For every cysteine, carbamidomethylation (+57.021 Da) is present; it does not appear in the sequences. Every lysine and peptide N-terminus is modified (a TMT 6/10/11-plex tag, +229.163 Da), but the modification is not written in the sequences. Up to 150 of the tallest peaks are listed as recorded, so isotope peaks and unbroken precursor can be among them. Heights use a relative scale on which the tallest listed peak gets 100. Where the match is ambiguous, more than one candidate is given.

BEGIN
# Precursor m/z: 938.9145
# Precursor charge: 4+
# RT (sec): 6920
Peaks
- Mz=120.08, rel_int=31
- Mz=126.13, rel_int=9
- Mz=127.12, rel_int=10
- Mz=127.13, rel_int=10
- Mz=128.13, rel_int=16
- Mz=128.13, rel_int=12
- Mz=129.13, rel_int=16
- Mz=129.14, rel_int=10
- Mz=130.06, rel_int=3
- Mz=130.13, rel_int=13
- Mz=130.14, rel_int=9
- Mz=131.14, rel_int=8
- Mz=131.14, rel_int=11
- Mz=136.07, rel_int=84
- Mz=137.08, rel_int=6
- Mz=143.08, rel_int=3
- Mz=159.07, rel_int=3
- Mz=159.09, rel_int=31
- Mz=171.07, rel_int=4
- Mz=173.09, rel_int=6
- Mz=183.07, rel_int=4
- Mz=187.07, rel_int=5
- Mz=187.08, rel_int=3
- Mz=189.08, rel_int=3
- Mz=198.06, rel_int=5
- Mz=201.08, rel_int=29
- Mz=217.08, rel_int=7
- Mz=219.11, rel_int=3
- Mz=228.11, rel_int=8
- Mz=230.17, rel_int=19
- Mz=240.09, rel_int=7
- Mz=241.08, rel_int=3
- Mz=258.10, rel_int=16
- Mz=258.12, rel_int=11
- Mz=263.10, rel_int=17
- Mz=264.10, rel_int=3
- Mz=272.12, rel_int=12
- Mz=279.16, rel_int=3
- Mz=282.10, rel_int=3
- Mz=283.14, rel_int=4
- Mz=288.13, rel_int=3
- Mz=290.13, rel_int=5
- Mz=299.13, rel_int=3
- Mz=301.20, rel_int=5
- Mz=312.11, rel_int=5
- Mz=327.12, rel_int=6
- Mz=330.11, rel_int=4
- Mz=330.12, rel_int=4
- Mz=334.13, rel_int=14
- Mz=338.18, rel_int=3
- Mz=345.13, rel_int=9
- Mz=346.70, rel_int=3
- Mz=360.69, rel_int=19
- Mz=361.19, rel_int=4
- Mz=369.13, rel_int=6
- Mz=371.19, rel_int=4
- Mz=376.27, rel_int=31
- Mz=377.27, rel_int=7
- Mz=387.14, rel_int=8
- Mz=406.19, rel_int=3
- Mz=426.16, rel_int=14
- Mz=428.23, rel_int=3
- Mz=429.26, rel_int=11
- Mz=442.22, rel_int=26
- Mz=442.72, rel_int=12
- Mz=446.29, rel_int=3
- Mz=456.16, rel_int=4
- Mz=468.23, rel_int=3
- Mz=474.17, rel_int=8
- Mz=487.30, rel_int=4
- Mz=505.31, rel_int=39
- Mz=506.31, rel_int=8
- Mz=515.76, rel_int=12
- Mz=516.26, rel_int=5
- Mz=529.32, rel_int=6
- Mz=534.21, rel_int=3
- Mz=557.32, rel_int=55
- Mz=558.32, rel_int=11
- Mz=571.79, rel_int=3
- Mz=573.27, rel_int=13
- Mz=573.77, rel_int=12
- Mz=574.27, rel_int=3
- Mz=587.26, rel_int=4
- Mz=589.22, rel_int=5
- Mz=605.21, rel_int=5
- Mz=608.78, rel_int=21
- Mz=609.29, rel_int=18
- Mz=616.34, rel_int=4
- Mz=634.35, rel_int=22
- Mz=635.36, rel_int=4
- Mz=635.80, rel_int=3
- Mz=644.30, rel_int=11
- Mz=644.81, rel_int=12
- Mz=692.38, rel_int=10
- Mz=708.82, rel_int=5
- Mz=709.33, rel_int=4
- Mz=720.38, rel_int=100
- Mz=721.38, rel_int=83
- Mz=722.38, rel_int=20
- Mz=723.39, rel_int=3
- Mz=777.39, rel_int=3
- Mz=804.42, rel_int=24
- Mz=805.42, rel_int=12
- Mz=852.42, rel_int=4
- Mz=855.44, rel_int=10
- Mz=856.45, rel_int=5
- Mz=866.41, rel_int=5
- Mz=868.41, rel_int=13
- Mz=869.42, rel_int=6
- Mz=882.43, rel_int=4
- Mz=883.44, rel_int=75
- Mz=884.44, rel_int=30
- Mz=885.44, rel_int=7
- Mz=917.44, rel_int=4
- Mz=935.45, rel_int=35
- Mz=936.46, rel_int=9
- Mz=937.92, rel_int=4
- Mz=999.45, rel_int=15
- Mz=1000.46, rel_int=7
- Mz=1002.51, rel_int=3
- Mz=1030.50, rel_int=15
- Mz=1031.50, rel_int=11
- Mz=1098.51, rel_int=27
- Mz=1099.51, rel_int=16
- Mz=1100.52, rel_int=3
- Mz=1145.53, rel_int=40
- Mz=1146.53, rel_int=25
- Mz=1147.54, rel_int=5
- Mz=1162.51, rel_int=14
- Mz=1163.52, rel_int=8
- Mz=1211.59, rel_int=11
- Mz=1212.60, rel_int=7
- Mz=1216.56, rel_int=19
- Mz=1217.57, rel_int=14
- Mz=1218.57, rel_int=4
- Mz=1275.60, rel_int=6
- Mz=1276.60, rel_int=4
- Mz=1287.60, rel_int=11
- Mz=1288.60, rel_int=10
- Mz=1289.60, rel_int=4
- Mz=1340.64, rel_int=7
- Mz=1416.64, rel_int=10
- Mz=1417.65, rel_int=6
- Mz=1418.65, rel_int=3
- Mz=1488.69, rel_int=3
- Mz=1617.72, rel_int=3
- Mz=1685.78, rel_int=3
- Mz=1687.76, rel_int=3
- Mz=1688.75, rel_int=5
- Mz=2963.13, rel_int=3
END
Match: AQQYYFDAAEAEAWMSEQELYMM[Oxidation]SEEK, 0.80 or AQQYYFDAAEAEAWMSEQELYM[Oxidation]MSEEK, 0.15
Localization is not certain.
Neutral mass: 3751.629 Da
Ion assignments (top candidate): 120.08 F immonium; 126.13 tag reporter; 127.12 tag reporter; 127.13 tag reporter; 128.13 tag reporter; 128.13 tag reporter; 129.13 tag reporter; 129.14 tag reporter; 130.13 tag reporter; 130.14 tag reporter; 131.14 tag reporter; 131.14 tag reporter; 136.07 Y immonium; 137.08 Y immonium isotope; 143.08 int AA; 159.07 int DA-CO; 159.09 W immonium; 173.09 int AE-CO; 183.07 int AE-H2O; 187.07 int DA; 189.08 int SE-CO; 201.08 int AE; 217.08 int SE; 230.17 tag ion; 240.09 int EQ-H2O; 258.10 int EQ; 258.12 int AW; 263.10 int FD; 264.10 int FD isotope; 272.12 int AAE; 301.20 b1+; 312.11 int EAE-H2O; 327.12 int SEQ-H2O; 330.12 int EAE; 334.13 int FDA; 345.13 int SEQ; 369.13 int EQE-H2O; 371.19 int QEL; 376.27 y1+; 377.27 y1+ isotope; 387.14 int EQE; 406.19 int ELY; 426.16 int YFD; 429.26 b2+; 474.17 int SEQE; 487.30 y2-H2O+; 505.31 y2+; 506.31 y2+ isotope; 529.32 a3+; 557.32 b3+; 558.32 b3+ isotope; 589.22 int YYFD; 616.34 y3-H2O+; 634.35 y3+; 635.36 y3+ isotope; 692.38 a4+; 720.38 b4+; 721.38 b4+ isotope; 722.38 b4+ 2nd isotope; 723.39 b4+ 3rd isotope; 804.42 y5-CH4SO+; 805.42 y5-CH4SO+ isotope; 855.44 a5+; 856.45 a5+ isotope; 866.41 b5-NH3+; 868.41 y5+; 869.42 y5+ isotope; 883.44 b5+; 884.44 b5+ isotope; 885.44 b5+ 2nd isotope; 935.45 y6-CH4SO+; 936.46 y6-CH4SO+ isotope; 999.45 y6+; 1000.46 y6+ isotope; 1002.51 a6+; 1030.50 b6+; 1031.50 b6+ isotope; 1098.51 y7-CH4SO+; 1099.51 y7-CH4SO+ isotope; 1100.52 y7-CH4SO+ 2nd isotope; 1145.53 b7+; 1146.53 b7+ isotope; 1147.54 b7+ 2nd isotope; 1162.51 y7+; 1163.52 y7+ isotope; 1211.59 y8-CH4SO+; 1212.60 y8-CH4SO+ isotope; 1216.56 b8+; 1217.57 b8+ isotope; 1218.57 b8+ 2nd isotope; 1275.60 y8+; 1276.60 y8+ isotope; 1287.60 b9+; 1288.60 b9+ isotope; 1289.60 b9+ 2nd isotope; 1340.64 y9-CH4SO+; 1416.64 b10+; 1417.65 b10+ isotope; 1418.65 b10+ 2nd isotope; 1687.76 b13+; 1688.75 b13+ isotope

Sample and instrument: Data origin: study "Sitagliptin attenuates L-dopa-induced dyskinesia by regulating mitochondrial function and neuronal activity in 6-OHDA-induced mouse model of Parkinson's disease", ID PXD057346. Material from Mus musculus was analysed. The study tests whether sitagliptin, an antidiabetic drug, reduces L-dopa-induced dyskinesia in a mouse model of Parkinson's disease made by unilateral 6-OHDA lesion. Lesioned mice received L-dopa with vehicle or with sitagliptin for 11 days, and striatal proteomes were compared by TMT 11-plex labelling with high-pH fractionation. Recorded for this sample: run type: fraction series; material: striatum; mixed conditions: vehicle + L-dopa and sitagliptin + L-dopa; fraction: fraction 11. Digestion protease: trypsin. Spectra from Orbitrap Exploris 240, fragmentation method HCD.